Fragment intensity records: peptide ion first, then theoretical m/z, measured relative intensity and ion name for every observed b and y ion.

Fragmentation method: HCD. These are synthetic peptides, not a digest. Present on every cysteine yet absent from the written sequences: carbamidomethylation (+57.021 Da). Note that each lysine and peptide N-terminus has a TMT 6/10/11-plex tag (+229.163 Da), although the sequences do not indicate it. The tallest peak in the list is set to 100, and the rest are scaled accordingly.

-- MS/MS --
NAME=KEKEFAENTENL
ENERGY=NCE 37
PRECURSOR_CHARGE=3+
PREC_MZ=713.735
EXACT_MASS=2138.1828
132.1019 = 28% = y1+
246.1448 = 36% = y2+
294.2177 = 9% = b1++
358.7390 = 10% = b2++
537.3679 = 15% = b3++
587.4281 = 15% = b1+
601.8892 = 54% = b4++
675.4235 = 48% = b5++
710.9420 = 44% = b6++
716.4707 = 13% = b2+
775.4633 = 67% = b7++
832.4847 = 100% = b8++
883.0086 = 20% = b9++
947.5299 = 17% = b10++
1004.5513 = 7% = b11++

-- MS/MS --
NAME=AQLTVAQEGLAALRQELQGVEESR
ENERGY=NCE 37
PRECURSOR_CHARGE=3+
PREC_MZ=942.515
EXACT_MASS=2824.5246
175.1190 = 35% = y1+
262.1510 = 100% = y2+
301.2073 = 44% = b1+
391.1936 = 35% = y3+
429.2659 = 56% = b2+
520.2361 = 9% = y4+
542.3500 = 31% = b3+
619.3046 = 4% = y5+
643.3976 = 42% = b4+
665.8391 = 4% = y11++
676.3260 = 17% = y6+
722.3812 = 3% = y12++
742.4661 = 39% = b5+
757.8997 = 5% = y13++
793.4183 = 6% = y14++
804.3846 = 11% = y7+
813.5032 = 29% = b6+
826.4883 = 13% = b14++
849.9603 = 2% = y15++
878.4710 = 53% = y16++
890.5176 = 4% = b15++
917.4687 = 27% = y8+
941.5618 = 18% = b7+
955.0389 = 29% = b16++
1007.0216 = 9% = y18++
1011.5809 = 8% = b17++
1042.5402 = 25% = y19++
1046.5112 = 8% = y9+
1070.6044 = 16% = b8+
1075.6102 = 12% = b18++
1092.0743 = 14% = y20++
1104.1210 = 13% = b19++
1127.6259 = 15% = b9+
1142.5983 = 30% = y21++
1153.6552 = 8% = b20++
1174.5698 = 12% = y10+
1199.1403 = 18% = y22++
1218.1764 = 14% = b21++
1240.7098 = 6% = b10+
1263.1696 = 20% = y23++
1282.6978 = 19% = b22++
1311.7469 = 4% = b11+
1326.2137 = 10% = b23++
1382.7841 = 3% = b12+
1495.8682 = 2% = b13+

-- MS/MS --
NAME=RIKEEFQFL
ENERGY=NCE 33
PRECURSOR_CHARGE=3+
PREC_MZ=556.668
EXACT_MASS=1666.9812
132.1019 = 22% = y1+
193.6393 = 3% = b1++
279.1703 = 35% = y2+
386.2713 = 1% = b1+
428.8103 = 3% = b3++
493.3316 = 11% = b4++
557.8528 = 25% = b5++
631.3871 = 25% = b6++
695.4164 = 100% = b7++
768.9506 = 21% = b8++

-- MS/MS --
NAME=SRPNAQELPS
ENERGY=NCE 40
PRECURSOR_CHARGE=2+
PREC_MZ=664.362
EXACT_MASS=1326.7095
203.1026 = 51% = y2+
316.1867 = 2% = y3+
317.2022 = 1% = b1+
378.2217 = 3% = b5++
442.2510 = 22% = b6++
473.3033 = 4% = b2+
506.2645 = 7% = y9++
506.7723 = 100% = b7++
563.3143 = 18% = b8++
611.8407 = 3% = b9++
684.3990 = 3% = b4+
755.4362 = 3% = b5+
883.4948 = 7% = b6+
1012.5374 = 37% = b7+
1125.6213 = 5% = b8+

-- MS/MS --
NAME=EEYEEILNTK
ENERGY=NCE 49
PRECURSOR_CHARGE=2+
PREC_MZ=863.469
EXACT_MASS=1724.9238
359.2128 = 82% = b1+
376.2757 = 22% = y1+
477.3234 = 13% = y2+
488.2554 = 100% = b2+
591.3663 = 9% = y3+
651.3187 = 45% = b3+
704.4504 = 5% = y4+
780.3613 = 68% = b4+
909.4039 = 44% = b5+
1022.4880 = 4% = b6+

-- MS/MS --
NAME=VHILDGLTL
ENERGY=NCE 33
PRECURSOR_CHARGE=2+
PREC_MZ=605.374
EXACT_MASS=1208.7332
132.1019 = 3% = y1+
233.1496 = 29% = y2+
329.2386 = 3% = b1+
346.7365 = 7% = b4++
404.2499 = 22% = b5++
432.7607 = 100% = b6++
466.2975 = 30% = b2+
489.3027 = 13% = b7++
539.8265 = 12% = b8++
579.3816 = 17% = b3+
692.4656 = 10% = b4+
807.4926 = 9% = b5+
864.5141 = 18% = b6+
977.5981 = 13% = b7+

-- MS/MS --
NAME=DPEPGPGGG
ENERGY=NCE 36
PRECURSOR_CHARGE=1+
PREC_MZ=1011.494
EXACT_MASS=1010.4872
190.0822 = 2% = y3+
287.1350 = 50% = y4+
344.1565 = 26% = y5+
345.1971 = 100% = b1+
441.2092 = 95% = y6+
442.2499 = 12% = b2+
570.2518 = 1% = y7+
571.2925 = 73% = b3+
667.3046 = 6% = y8+
668.3453 = 6% = b4+
725.3668 = 12% = b5+
879.4410 = 2% = b7+
936.4624 = 1% = b8+

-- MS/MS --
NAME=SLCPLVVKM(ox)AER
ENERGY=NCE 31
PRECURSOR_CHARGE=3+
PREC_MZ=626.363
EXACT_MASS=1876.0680
175.1190 = 100% = y1+
317.2022 = 18% = b1+
375.1987 = 11% = y3+
430.2863 = 24% = b2+
590.3170 = 67% = b3+
644.3864 = 12% = y9++
678.4279 = 47% = b8++
724.4018 = 11% = y10++
751.9456 = 11% = b9++
787.4642 = 12% = b10++
800.4538 = 35% = b5+
851.9854 = 88% = b11++
879.4919 = 9% = y5+
899.5222 = 18% = b6+
978.5604 = 9% = y6+
1077.6288 = 9% = y7+

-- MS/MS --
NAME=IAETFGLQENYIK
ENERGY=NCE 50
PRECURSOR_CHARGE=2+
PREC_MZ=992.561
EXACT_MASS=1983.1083
343.2543 = 100% = b1+
376.2757 = 34% = y1+
414.2914 = 64% = b2+
489.3598 = 9% = y2+
543.3340 = 71% = b3+
644.3817 = 35% = b4+
652.4232 = 3% = y3+
766.4661 = 1% = y4+
791.4501 = 14% = b5+
848.4716 = 29% = b6+
961.5556 = 4% = b7+
1089.6141 = 1% = b8+

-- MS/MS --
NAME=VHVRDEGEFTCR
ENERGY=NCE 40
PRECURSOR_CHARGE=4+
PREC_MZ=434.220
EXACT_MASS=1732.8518
175.1190 = 70% = y1+
218.6023 = 2% = y3++
233.6524 = 13% = b2++
241.1605 = 5% = b4+++
279.5028 = 21% = b5+++
283.1866 = 2% = b3++
322.5171 = 5% = b6+++
329.2386 = 38% = b1+
335.1496 = 66% = y2+
341.5242 = 5% = b7+++
361.2372 = 13% = b4++
418.7506 = 54% = b5++
436.1973 = 100% = y3+
466.2975 = 42% = b2+
467.2438 = 2% = b10+++
483.2719 = 52% = b6++
511.7827 = 51% = b7++
565.3660 = 11% = b3+
576.3040 = 29% = b8++
583.2657 = 30% = y4+